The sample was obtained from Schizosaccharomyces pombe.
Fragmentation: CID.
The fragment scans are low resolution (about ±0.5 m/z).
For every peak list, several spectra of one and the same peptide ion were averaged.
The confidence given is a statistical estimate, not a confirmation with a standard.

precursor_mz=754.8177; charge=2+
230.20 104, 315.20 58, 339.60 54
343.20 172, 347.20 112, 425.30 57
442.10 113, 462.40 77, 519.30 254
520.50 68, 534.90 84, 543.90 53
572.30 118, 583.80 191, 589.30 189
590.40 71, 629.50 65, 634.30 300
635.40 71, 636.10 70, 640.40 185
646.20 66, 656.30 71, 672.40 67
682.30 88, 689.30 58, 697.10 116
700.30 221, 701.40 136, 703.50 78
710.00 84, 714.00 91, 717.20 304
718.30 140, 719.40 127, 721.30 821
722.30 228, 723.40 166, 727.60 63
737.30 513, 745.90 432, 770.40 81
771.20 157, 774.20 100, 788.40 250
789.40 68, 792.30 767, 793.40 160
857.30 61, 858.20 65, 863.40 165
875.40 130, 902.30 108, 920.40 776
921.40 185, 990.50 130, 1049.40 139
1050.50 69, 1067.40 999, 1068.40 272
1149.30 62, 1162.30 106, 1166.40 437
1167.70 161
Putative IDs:
1. DNIVM[Oxidation]GAASDGDGDR, 99%
PTMs: oxidation on M5 | Protein match: Phosphoglucomutase (SPBC32F12.10, O74374)
Explained peaks: b2 (230.20), a3 (315.20), b3 (343.20), y3 (347.20), b4-17 (425.30), y4 (462.40), y5 (519.30), b5-17 (572.30), y12^2 (583.80), b5 (589.30), b5+i (590.40), y6 (634.30), y6+i (635.40), y13^2 (640.40), b6 (646.20), b7-17 (700.30), y7 (721.30), y7+i (722.30), parent-18^2 (745.90), b8-18 (770.40), b8 (788.40), b8+i (789.40), y8 (792.30), y8+i (793.40), b9-18 (857.30), y9 (863.40), b9 (875.40), y10 (920.40), y10+i (921.40), b10 (990.50), y11-18 (1049.40), y11 (1067.40), y11+i (1068.40), y12 (1166.40)